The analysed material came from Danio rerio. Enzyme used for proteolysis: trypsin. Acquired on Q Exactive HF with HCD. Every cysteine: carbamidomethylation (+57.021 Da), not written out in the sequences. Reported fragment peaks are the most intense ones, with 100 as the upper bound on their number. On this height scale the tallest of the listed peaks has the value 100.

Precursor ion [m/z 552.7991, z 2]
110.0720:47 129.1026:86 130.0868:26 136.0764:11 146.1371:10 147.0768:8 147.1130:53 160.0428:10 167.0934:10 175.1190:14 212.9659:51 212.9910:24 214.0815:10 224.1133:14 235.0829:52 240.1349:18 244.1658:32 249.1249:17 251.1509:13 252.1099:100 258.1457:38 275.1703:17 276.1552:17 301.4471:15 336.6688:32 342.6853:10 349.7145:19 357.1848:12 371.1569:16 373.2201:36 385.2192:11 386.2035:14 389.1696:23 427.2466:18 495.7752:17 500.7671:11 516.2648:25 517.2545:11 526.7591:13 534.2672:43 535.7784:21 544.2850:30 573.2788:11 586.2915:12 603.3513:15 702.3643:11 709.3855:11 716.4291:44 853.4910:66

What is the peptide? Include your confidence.
NHHLTVQQK - 0.99

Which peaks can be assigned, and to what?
{"110.0720": "imm(H)", "129.1026": "y_1-H2O", "130.0868": "y_1-NH3", "147.1130": "y_1", "224.1133": "a_2", "235.0829": "b_2-NH3", "251.1509": "int HL", "252.1099": "b_2", "258.1457": "y_2-NH3", "275.1703": "y_2", "342.6853": "b_6-H2O++", "349.7145": "y_6-H2O++", "371.1569": "b_3-H2O", "385.2192": "y_3-H2O", "386.2035": "y_3-NH3", "389.1696": "b_3", "427.2466": "y_7++", "495.7752": "y_8++", "544.2850": "prec-NH3++", "603.3513": "y_5", "702.3643": "b_6", "716.4291": "y_6", "853.4910": "y_7"}

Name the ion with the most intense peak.
It is b_2 at m/z 252.1099: the first 2 residues (NH), charge 1+.

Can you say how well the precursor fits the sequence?
Computed m/z 552.7991, giving +0.1 ppm error.

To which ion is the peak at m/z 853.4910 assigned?
m/z 853.4910, ion y_7, the last 7 residues (HLTVQQK), charge 1+.